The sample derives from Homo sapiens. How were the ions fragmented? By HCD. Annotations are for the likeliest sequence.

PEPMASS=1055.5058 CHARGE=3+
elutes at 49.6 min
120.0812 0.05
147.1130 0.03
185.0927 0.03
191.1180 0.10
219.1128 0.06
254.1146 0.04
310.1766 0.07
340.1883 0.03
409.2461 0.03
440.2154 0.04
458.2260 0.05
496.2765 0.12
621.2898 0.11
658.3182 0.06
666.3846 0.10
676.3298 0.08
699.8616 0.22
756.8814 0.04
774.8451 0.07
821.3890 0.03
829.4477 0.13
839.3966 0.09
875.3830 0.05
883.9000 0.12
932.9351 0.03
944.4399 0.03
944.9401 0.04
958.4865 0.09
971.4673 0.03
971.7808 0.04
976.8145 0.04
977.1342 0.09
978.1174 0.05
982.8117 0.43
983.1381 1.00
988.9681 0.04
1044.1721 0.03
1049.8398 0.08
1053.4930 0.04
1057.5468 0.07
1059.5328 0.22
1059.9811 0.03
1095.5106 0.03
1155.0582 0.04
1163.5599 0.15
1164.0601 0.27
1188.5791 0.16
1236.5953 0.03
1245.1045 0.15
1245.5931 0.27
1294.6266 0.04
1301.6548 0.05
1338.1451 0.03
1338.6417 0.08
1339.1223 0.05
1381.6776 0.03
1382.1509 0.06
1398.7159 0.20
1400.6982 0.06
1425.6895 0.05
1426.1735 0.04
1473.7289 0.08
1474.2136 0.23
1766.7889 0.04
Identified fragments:
  147.11 y1 +K
  310.18 y2 +Y
  409.25 y3 +V
  496.28 y4 +S
  666.38 y6 +GL
  829.45 y7 +Y
  958.49 y8 +E
  1059.53 y9 +T
  1188.58 y10 +E
  1301.65 y11 +L
  1398.72 y12 +P
  699.86 y12(2+)
  756.88 y13(2+) +N
  1163.56 y20(2+)
  1245.10 y21(2+) +Y
  1294.63 y22(2+) +V
  1338.15 y23(2+) +S
  219.11 b2 +AF
  676.33 b7
  839.40 b8 +Y
  1766.79 b16
  883.90 b16(2+)
  988.97 b18(2+) +PL
  1053.49 b19(2+) +E
  1155.06 y20-NH3(2+)
  658.32 b7-H2O
  821.39 b8-H2O
  875.38 b16-NH3(2+)
  1095.51 b20-NH3(2+)
  191.12 a2
  1049.84 prec-NH3(3+)
  185.09 internal PS
  340.19 internal PLE
  458.23 internal PSSSV
  621.29 internal PSSSVY
  120.08 F immonium
  1164.06 y20(2+) isotope
  1338.64 y23(2+) isotope
Sequences that fit: {"AFPSSSVYPTKDEENNPLETEYGLSVYK": "99%"}
PTMs: none
Molecular formula: C142H210N32O50
Matched intensity: 53%